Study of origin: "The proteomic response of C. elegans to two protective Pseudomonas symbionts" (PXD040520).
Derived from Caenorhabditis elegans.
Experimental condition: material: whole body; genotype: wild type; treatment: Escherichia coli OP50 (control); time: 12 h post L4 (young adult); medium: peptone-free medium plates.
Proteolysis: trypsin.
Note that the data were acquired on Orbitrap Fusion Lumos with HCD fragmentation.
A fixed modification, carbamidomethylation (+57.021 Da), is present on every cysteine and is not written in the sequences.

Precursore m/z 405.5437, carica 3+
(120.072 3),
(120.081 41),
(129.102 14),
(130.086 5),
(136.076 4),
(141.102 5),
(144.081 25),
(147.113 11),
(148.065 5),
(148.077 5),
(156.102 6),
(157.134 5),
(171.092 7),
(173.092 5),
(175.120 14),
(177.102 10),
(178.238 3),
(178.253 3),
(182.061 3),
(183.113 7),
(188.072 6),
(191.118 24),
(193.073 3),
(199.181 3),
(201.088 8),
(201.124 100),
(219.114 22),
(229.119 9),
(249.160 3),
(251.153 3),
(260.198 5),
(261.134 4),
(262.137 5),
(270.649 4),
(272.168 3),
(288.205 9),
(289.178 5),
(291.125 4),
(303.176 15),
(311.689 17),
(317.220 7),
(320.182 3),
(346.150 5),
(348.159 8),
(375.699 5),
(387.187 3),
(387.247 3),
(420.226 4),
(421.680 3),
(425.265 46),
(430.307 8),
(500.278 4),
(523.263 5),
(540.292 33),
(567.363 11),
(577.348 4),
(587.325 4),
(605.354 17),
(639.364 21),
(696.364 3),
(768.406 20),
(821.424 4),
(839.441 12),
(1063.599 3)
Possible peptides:
* DIFAEVN[+0.9840]HIR (99%)
PTMs: deamidation on N7
Precursor mass error: +0.1 ppm
Matched intensity: 60%
Backbone bonds with an ion: 8 of 9
Residues whose order the peaks leave open: D1-I2
Fragment matches:
(120.072 3) <?>,
(120.081 41) <Imm-F>,
(129.102 14) <?>,
(130.086 5) <?>,
(136.076 4) <?>,
(141.102 5) <?>,
(144.081 25) <?>,
(147.113 11) <?>,
(148.065 5) <?>,
(148.077 5) <?>,
(156.102 6) <?>,
(157.134 5) <?>,
(171.092 7) <?>,
(173.092 5) <int AE-CO>,
(175.120 14) <y1>,
(177.102 10) <?>,
(178.238 3) <?>,
(178.253 3) <?>,
(182.061 3) <?>,
(183.113 7) <?>,
(188.072 6) <?>,
(191.118 24) <int FA-CO>,
(193.073 3) <?>,
(199.181 3) <?>,
(201.088 8) <int AE>,
(201.124 100) <a2>,
(219.114 22) <int FA>,
(229.119 9) <b2>,
(249.160 3) <?>,
(251.153 3) <int HI>,
(260.198 5) <?>,
(261.134 4) <?>,
(262.137 5) <y4-NH3²⁺>,
(270.649 4) <y4²⁺>,
(272.168 3) <?>,
(288.205 9) <y2>,
(289.178 5) <?>,
(291.125 4) <?>,
(303.176 15) <?>,
(311.689 17) <?>,
(317.220 7) <?>,
(320.182 3) <y5²⁺>,
(346.150 5) <?>,
(348.159 8) <int FAE>,
(375.699 5) <y6-H2O²⁺>,
(387.187 3) <?>,
(387.247 3) <?>,
(420.226 4) <y7²⁺>,
(421.680 3) <?>,
(425.265 46) <y3>,
(430.307 8) <?>,
(500.278 4) <?>,
(523.263 5) <y4-NH3>,
(540.292 33) <y4>,
(567.363 11) <?>,
(577.348 4) <?>,
(587.325 4) <?>,
(605.354 17) <?>,
(639.364 21) <y5>,
(696.364 3) <?>,
(768.406 20) <y6>,
(821.424 4) <y7-H2O>,
(839.441 12) <y7>,
(1063.599 3) <?>